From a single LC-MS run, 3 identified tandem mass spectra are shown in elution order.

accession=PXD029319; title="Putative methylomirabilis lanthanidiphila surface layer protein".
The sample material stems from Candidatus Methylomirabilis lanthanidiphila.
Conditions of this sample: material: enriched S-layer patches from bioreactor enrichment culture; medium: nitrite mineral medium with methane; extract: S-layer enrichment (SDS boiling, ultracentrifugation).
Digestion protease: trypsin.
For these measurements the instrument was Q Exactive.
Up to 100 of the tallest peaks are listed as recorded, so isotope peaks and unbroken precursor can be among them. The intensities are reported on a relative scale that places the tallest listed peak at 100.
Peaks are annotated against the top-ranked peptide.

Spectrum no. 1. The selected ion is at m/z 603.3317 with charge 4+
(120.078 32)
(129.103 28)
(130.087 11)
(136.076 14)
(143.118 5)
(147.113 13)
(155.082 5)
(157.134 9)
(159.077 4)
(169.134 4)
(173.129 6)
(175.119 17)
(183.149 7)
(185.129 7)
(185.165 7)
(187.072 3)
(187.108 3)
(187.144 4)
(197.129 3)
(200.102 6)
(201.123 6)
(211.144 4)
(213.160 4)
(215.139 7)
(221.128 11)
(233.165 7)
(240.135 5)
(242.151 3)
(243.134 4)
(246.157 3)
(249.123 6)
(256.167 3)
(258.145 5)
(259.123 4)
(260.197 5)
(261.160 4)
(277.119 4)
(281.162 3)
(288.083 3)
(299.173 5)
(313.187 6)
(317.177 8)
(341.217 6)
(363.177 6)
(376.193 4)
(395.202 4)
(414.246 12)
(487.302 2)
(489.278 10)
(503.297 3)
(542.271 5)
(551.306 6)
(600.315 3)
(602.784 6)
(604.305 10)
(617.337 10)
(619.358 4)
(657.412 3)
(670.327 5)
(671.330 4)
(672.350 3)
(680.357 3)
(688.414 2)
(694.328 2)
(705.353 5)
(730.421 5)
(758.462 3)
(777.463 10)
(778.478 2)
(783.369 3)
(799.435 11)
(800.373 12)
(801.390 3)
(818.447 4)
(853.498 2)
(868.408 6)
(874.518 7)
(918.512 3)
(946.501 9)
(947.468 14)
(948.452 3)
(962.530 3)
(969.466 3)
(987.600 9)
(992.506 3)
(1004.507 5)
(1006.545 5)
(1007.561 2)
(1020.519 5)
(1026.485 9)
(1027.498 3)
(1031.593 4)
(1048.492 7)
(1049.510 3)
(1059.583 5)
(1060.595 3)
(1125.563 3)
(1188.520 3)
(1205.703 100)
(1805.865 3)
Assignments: y1 175.12, y2 246.16, y4 414.25, y5 551.31, y6 680.36, y8 868.41, y9 969.47, y10 1026.49, y11 1125.56, b2 200.10, b3 299.17, b3-H2O 281.16
First choice: QAVPLLRPEAPIVGTGMEHPAAR
Estimated confidence: highly likely
Alternative assignments: none close

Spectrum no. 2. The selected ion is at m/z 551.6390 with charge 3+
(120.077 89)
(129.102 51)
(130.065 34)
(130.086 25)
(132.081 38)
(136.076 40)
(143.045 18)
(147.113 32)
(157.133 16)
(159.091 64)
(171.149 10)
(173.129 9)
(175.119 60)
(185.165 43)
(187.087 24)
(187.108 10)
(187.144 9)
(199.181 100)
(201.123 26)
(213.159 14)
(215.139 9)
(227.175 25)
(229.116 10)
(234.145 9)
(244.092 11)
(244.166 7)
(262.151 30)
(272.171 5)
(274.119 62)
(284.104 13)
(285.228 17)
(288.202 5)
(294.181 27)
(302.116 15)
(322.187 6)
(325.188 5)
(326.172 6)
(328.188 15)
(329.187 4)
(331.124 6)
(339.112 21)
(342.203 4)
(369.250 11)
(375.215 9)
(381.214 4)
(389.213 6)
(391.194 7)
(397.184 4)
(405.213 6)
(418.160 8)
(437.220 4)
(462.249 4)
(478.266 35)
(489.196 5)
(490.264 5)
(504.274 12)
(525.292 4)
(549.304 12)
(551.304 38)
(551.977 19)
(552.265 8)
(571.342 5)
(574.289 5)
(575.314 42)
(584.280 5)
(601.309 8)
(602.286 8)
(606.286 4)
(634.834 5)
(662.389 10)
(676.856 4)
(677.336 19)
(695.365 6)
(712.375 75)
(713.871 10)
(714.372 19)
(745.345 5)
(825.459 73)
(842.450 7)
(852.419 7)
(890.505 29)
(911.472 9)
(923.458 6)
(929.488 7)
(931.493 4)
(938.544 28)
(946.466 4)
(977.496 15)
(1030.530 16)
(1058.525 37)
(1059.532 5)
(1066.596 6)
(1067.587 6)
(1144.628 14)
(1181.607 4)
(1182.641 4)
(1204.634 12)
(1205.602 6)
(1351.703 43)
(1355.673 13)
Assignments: y1 175.12, y2 262.15, y3 391.19, y4 504.27, y5 575.31, y6 712.38, y7 825.46, y8 938.54, y9 1066.60, y11^2+ 634.83, y13^2+ 713.87, b2 227.18, y9-NH3^2+ 525.29, a2 199.18, int IHA 322.19, int SDQ 331.12, int SSDQ 418.16
First choice: LIASSDQIIHAIESR
Estimated confidence: almost certain
Alternative assignments: none close

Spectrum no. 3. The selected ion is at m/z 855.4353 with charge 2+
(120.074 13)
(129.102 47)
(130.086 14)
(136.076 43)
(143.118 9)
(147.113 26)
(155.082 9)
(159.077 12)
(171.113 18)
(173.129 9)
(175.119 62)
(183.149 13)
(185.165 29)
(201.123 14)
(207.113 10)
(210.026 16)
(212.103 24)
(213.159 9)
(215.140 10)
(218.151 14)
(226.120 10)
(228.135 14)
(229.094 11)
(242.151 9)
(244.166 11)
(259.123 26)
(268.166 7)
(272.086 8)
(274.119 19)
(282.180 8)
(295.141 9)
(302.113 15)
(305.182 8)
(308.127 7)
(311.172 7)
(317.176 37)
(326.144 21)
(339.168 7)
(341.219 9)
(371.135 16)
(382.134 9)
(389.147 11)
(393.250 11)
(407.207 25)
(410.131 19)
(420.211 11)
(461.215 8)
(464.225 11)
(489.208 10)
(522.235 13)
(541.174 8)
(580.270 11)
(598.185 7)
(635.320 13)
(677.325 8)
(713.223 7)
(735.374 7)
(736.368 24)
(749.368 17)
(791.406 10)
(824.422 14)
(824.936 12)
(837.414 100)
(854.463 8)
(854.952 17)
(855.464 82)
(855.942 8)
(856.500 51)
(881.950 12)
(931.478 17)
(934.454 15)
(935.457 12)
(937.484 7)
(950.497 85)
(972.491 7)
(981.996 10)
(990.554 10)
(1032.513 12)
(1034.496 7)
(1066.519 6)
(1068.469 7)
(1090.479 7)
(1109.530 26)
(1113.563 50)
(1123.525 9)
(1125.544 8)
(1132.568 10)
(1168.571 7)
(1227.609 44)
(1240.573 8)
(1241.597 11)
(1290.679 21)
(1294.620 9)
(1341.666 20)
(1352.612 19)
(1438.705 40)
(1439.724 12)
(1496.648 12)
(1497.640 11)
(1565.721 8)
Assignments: y1 175.12, y3 407.21, y4 522.24, y5 635.32, y6 736.37, y7 837.41, y8 950.50, y9 1113.56, y10 1227.61, y12 1438.71, b2 171.11, b6-NH3 580.27, a2 143.12, a3 244.17, int PNN 326.14, int PNNY 489.21, immonium Y 136.08
First choice: LGTPNNYLTTLDTMR
Estimated confidence: almost certain
Alternative assignments: none close